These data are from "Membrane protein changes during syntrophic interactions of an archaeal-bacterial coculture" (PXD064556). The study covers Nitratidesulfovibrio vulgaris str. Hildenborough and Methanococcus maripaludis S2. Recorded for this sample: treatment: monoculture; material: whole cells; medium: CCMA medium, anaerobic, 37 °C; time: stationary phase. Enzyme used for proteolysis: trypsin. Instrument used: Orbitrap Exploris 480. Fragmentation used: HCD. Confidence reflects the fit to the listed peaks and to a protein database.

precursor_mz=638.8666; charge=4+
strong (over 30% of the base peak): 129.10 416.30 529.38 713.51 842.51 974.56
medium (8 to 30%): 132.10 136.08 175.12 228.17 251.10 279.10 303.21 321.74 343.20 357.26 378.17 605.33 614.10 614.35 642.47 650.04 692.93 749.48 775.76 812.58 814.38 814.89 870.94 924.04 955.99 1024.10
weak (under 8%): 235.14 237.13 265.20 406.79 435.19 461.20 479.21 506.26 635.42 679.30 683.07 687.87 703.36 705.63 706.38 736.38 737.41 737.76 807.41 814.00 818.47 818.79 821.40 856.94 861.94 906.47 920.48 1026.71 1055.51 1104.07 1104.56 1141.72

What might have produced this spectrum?
VKDYVTYGEIDKDTLVALILKR (near certain)

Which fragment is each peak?
mz,ion
713.51,y6
529.38,y4
974.56,y17²⁺
842.51,y15²⁺
416.30,y3
642.47,y5
924.04,y16²⁺
614.35,y21⁴⁺ iso1
279.10,int. DY
812.58,y7
136.08,imm. Y
870.94,b15²⁺
251.10,int. DY-CO
775.76,y20³⁺
614.10,y21⁴⁺
357.26,y6²⁺
692.93,y12²⁺
228.17,b2
175.12,y1
1024.10,y18²⁺
321.74,y5²⁺
343.20,b3
378.17,int. DYV
749.48,y13²⁺
650.04,y17³⁺
303.21,y2
955.99,b17²⁺
605.33,b5
706.38,b6
683.07,y18³⁺
920.48,b16²⁺
406.79,y7²⁺
506.26,b4
1055.51,b9
818.47,y21³⁺
265.20,y4²⁺
635.42,y11²⁺
479.21,int. DYVT
861.94,b15-H2O²⁺
1026.71,y9
814.00,y14²⁺